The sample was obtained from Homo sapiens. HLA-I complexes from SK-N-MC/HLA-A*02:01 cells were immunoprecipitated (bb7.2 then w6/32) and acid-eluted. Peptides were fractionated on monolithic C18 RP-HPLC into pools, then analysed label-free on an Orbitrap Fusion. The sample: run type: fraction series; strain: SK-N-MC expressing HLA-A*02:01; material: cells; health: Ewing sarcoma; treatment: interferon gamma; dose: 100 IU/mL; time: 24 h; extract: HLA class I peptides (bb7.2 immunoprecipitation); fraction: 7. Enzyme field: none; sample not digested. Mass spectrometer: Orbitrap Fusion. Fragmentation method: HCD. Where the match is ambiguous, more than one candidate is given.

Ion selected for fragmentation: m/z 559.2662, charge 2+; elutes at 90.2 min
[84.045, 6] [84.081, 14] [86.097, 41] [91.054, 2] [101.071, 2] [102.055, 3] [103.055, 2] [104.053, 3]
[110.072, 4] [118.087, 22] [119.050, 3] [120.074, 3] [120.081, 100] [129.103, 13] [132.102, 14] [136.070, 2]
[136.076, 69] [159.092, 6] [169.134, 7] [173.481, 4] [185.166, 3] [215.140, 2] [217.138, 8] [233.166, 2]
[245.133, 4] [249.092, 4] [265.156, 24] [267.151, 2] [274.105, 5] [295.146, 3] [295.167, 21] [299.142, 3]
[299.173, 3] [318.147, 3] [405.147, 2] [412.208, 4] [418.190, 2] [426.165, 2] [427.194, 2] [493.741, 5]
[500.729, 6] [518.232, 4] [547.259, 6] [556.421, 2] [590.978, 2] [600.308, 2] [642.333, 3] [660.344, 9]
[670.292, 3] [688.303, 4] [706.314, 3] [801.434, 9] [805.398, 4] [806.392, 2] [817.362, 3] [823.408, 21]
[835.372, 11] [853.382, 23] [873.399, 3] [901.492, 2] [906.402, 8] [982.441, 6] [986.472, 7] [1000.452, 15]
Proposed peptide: IMSGESTFFV - 0.99
Modified residues: none | Formula: C51H76N10O16S | Theoretical neutral mass: 1116.5161 Da | Precursor mass error: +1.5 ppm | Intensity explained: 50% | Bond coverage: 5 of 9 | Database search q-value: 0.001 | Species: Homo sapiens | Neutral mass: 1116.518 Da | Residues whose order the peaks leave open: I1-M2, S3-E5, S6-T7
Annotation: imm. E-H2O (84.045), imm. L/I (86.097), imm. E (102.055), imm. M (104.053), y(1) (118.087), imm. F (120.081), a(2) (217.138), b(2) (245.133), y(2) (265.156), FF-CO internal (267.151), SGE internal (274.105), FF internal (295.146), MSGE internal (405.147), b(5) (518.232), y(5) (600.308), b(7)-H2O (688.303), b(7) (706.314), b(8)-H2O (835.372), b(8) (853.382), y(8) (873.399), b(9)-H2O (982.441), b(9) (1000.452)